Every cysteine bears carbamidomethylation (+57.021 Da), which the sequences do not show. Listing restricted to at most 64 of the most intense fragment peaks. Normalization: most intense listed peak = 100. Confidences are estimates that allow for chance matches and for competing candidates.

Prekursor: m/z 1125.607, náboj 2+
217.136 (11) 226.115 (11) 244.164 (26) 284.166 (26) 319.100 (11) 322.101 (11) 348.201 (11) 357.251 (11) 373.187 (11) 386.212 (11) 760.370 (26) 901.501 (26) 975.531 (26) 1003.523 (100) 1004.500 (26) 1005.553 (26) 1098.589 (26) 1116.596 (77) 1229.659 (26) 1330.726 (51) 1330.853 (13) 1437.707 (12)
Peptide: TLSFPQFVTILAPFESDLPK (strong)
PTMs: none | Formula: C108H164N22O30 | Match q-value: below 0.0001
Peaks accounted for:
- y2, 244.16
- y3, 357.25
- FPQ internal, 373.19
- y16²⁺, 901.50
- y9, 1003.52
- b9-NH3, 1004.50
- y10-H2O, 1098.59
- y10, 1116.60
- y11, 1229.66
- y12, 1330.73

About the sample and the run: Schwanniomyces etchellsii was grown in freshwater-based (YPD) or seawater-based (SW-YPD) medium and sampled at different growth stages. Proteomes were compared to find molecular features behind its halotolerance. Sample details: organism: Schwanniomyces etchellsii; strain: CECT 11406; material: yeast cells. Proteolysis: trypsin. Spectrometer: TripleTOF 6600+.